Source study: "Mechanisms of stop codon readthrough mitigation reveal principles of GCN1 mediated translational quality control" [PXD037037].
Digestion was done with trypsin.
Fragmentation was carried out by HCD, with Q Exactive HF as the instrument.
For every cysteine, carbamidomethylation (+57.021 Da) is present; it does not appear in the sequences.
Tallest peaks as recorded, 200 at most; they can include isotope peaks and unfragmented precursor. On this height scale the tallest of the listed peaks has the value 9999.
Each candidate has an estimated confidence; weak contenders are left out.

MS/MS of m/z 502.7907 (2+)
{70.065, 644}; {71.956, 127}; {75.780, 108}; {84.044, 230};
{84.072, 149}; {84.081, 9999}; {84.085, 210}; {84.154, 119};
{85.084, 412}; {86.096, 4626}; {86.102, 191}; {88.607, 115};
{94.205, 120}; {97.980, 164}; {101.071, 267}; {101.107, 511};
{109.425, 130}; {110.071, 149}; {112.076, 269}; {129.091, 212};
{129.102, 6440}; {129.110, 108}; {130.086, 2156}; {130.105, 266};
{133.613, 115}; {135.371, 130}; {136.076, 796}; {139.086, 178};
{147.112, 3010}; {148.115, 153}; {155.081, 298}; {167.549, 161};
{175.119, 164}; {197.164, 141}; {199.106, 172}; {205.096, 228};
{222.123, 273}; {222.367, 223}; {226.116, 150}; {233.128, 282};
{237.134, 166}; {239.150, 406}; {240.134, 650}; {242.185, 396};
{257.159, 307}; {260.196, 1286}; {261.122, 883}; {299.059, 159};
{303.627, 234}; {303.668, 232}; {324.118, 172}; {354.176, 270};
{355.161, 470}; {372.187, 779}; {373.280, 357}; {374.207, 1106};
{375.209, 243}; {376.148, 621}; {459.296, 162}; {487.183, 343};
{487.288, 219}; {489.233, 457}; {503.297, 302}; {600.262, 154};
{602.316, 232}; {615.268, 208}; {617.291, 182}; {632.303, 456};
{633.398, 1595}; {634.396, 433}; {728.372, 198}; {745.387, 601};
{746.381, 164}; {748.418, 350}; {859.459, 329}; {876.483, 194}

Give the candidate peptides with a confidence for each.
{"KQDPYLLK": "99%"}

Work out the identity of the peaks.
imm P at 70.065; imm Q-NH3 at 84.044; imm K-NH3 at 84.081; imm K-NH3 isotope at 85.084; imm L/I at 86.096; imm Q at 101.071; a1 at 101.107; y1-H2O at 129.102; y1-NH3 at 130.086; y1-H2O isotope at 130.105; imm Y at 136.076; y1 at 147.112; y1 isotope at 148.115; b4-H2O++ at 226.116; int(PY-CO) at 233.128; b2-H2O at 239.150; b2-NH3 at 240.134; y2-H2O at 242.185; b2 at 257.159; y2 at 260.196; int(PY) at 261.122; b3-H2O at 354.176; b3-NH3 at 355.161; b3 at 372.187; y3 at 373.280; int(PYL) at 374.207; int(PYL) isotope at 375.209; int(DPY) at 376.148; int(PYLL) at 487.288; int(DPYL) at 489.233; b5 at 632.303; y5 at 633.398; y5 isotope at 634.396; b6 at 745.387; y6 at 748.418; y7-NH3 at 859.459; y7 at 876.483

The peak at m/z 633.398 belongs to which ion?
The ion at m/z 633.398 is y5, corresponding to the last 5 residues (PYLLK), charge 1+.

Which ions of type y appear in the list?
y1, y2, y3, y5, y6 and y7.

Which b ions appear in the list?
b2, b3, b5 and b6.